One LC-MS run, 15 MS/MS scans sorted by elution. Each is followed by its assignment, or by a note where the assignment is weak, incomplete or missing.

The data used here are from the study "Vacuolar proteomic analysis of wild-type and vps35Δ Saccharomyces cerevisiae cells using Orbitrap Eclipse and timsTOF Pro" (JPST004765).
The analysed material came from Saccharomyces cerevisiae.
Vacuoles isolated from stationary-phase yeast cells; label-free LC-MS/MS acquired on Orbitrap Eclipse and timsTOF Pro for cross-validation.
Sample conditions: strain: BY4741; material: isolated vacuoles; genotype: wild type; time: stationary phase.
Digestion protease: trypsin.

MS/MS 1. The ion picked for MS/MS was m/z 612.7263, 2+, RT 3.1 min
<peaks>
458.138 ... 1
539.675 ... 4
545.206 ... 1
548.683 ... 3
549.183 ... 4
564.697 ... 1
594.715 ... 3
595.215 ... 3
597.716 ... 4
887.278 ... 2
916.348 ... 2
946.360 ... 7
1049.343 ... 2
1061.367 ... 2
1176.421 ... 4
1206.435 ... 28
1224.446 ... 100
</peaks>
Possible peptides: unknown

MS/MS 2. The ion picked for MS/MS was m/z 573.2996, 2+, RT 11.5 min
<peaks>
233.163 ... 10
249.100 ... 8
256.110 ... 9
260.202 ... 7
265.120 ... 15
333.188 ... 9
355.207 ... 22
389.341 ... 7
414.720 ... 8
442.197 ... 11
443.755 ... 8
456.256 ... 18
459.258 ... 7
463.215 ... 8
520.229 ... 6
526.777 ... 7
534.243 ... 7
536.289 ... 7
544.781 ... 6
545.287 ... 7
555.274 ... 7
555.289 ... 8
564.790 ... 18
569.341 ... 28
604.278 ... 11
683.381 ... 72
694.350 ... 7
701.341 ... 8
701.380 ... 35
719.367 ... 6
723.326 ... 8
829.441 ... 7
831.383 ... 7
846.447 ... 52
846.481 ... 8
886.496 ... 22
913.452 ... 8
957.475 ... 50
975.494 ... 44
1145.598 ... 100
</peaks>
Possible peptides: unknown

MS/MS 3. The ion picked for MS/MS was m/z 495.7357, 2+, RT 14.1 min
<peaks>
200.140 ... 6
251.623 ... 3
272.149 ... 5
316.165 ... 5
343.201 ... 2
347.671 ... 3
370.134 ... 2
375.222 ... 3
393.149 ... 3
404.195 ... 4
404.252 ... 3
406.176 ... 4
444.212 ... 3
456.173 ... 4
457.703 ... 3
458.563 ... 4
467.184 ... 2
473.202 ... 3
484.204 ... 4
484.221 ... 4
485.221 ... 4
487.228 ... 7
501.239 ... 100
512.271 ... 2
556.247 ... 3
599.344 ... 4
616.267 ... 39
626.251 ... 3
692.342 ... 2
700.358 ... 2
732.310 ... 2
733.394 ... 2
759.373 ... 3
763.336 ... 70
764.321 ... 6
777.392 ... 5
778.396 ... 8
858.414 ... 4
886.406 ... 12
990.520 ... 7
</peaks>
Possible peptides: unknown

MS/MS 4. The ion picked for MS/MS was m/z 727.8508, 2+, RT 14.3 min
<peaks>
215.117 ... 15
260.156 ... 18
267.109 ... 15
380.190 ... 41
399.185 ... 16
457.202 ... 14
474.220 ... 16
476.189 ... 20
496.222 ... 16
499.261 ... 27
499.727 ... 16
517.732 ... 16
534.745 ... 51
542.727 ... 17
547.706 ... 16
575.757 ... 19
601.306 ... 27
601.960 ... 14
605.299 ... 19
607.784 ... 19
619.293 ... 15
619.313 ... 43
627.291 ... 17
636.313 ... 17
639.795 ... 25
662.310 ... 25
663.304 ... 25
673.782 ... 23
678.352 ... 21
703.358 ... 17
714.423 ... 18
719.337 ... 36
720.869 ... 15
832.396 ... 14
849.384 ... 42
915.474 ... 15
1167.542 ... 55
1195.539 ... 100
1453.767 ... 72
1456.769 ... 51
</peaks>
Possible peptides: no confident match

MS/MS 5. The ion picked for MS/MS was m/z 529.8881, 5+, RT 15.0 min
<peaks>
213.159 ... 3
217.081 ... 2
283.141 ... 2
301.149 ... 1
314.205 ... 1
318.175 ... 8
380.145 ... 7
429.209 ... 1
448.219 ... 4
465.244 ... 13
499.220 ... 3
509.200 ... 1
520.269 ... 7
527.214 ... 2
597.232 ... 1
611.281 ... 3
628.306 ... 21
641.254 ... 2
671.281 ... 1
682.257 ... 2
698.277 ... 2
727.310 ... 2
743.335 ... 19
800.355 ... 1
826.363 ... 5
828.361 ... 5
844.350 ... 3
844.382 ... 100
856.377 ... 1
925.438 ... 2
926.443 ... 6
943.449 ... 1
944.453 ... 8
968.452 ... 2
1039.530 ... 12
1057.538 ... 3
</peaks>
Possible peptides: no confident match

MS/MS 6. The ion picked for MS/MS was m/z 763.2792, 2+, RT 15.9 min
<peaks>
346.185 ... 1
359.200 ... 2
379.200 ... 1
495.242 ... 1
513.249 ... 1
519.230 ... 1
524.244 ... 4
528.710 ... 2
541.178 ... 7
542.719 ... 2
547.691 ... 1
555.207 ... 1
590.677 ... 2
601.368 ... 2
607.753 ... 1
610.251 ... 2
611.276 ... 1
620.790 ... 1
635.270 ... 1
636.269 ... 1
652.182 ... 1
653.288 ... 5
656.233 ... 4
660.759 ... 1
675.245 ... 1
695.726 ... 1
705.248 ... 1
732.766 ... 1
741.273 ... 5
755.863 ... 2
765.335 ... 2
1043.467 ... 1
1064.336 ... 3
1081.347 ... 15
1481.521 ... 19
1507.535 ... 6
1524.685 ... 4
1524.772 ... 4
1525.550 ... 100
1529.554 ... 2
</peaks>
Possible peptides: unidentified

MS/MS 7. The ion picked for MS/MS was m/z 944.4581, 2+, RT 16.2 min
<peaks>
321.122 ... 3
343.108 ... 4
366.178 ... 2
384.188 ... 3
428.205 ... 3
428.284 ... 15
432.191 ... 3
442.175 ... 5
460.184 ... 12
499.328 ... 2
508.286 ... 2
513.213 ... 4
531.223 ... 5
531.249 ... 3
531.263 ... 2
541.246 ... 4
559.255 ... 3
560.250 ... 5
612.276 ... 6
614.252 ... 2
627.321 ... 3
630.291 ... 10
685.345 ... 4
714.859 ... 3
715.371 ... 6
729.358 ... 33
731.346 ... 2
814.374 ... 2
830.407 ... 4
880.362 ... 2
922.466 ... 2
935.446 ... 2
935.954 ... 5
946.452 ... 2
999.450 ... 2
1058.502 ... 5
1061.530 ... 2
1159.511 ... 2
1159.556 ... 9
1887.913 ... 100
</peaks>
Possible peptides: {"GMGDVVAVTGDGTNDAPALK": "high"}
Backbone bonds with an ion: 7 of 19; Species: Saccharomyces cerevisiae
Fragment ions: 343.108: b4-H2O, 428.284: y4, 432.191: a5, 442.175: b5-H2O, 460.184: b5, 499.328: y5, 541.246: b6-H2O, 559.255: b6, 612.276: b7-H2O, 630.291: b7, 714.859: y15^2, 729.358: b8, 830.407: b9, 935.446: precursor-H2O^2, 935.954: precursor-NH3^2, 1058.502: y11, 1159.556: y12, 1887.913: precursor

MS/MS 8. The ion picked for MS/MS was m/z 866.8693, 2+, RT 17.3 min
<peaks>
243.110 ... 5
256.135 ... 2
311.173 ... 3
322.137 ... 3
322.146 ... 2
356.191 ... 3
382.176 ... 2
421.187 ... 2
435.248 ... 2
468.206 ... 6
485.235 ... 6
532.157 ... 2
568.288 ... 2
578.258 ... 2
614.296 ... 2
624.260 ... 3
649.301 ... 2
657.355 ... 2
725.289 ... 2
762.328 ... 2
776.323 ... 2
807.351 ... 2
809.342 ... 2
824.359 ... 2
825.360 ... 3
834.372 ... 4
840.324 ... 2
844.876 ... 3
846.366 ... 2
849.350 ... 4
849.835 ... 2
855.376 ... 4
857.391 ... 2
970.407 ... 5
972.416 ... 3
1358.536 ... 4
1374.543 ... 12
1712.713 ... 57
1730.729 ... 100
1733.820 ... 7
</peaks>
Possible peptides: unidentified

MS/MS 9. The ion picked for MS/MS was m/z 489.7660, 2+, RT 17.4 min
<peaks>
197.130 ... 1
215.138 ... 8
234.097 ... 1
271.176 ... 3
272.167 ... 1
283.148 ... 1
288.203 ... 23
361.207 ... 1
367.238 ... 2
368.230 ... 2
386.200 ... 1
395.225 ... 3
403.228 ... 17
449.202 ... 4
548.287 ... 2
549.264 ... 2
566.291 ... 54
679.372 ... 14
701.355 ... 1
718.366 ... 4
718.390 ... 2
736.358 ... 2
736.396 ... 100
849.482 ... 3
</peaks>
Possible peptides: no confident match

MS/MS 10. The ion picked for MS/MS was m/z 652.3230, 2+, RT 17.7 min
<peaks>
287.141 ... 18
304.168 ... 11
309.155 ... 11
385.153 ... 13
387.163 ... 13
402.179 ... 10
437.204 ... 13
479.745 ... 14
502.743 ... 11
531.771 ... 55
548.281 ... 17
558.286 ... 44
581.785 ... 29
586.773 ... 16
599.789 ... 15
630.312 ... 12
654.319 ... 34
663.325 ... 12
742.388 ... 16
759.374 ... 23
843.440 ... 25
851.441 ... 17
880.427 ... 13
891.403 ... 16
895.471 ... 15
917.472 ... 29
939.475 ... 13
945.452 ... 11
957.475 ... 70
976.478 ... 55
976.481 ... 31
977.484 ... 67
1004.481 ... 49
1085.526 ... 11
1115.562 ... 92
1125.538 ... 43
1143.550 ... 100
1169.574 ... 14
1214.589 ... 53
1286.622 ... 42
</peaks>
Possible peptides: none found

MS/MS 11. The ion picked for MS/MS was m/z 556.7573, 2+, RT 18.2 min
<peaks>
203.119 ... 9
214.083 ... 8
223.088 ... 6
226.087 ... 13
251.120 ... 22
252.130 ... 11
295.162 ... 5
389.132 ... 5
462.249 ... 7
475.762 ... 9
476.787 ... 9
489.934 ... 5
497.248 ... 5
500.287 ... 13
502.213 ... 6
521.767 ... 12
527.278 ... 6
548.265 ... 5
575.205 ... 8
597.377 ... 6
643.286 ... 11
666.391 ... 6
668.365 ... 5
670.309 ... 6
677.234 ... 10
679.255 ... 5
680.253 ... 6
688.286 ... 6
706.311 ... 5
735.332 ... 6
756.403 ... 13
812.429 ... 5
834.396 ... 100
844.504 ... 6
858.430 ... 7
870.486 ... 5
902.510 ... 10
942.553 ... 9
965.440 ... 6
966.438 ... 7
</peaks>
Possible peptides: {"FMGDDTWLK": "high"}
Backbone bonds with an ion: 2 of 8; Species: Saccharomyces cerevisiae
Fragment ions: 251.120: a2, 389.132: internal GDDT, 834.396: y7, 965.440: y8, 966.438: y8 iso1

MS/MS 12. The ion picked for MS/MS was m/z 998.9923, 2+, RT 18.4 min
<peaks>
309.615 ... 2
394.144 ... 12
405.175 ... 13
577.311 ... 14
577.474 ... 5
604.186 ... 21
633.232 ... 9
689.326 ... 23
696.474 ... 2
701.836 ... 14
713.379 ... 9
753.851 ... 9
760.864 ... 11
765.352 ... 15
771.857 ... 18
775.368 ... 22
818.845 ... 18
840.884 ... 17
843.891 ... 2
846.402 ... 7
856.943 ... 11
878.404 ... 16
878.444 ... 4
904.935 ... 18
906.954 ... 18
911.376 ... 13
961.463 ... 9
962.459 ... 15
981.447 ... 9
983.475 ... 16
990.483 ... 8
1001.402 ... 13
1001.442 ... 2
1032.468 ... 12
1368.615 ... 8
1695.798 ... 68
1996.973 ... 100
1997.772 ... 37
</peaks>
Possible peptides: unassigned

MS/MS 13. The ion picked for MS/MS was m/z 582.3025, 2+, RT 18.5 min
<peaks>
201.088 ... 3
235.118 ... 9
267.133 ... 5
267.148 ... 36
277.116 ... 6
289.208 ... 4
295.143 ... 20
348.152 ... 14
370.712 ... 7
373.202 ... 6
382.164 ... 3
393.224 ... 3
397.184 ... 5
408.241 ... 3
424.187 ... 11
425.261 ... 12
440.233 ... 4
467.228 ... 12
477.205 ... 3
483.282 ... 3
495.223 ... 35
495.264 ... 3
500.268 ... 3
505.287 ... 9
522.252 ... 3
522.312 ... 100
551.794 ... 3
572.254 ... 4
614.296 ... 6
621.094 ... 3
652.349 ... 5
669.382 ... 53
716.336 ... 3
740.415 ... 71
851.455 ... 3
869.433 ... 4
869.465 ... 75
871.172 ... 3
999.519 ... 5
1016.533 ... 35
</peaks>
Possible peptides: none found

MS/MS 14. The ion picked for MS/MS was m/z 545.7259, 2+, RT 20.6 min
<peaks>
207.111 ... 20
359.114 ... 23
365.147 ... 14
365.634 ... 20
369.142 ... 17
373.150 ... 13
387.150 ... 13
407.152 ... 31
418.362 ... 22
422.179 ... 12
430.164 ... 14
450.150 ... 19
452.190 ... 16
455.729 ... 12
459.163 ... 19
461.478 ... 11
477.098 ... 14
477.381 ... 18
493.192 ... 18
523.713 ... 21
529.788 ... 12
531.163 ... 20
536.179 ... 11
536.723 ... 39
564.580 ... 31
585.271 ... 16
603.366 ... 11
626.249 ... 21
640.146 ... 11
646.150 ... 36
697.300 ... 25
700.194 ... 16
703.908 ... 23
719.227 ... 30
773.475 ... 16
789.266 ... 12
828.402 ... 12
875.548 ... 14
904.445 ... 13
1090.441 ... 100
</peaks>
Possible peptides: unknown

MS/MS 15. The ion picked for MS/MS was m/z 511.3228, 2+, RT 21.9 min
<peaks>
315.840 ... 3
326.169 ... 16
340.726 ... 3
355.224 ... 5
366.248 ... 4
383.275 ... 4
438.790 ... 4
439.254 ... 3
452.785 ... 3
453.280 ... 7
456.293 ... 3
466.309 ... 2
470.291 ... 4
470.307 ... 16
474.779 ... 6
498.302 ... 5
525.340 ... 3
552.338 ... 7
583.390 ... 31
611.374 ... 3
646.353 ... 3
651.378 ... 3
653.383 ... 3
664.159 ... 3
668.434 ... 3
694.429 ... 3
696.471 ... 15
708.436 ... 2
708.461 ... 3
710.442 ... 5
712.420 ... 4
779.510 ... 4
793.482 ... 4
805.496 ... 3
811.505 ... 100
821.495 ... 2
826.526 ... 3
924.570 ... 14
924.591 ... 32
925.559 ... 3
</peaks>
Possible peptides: no peptide assigned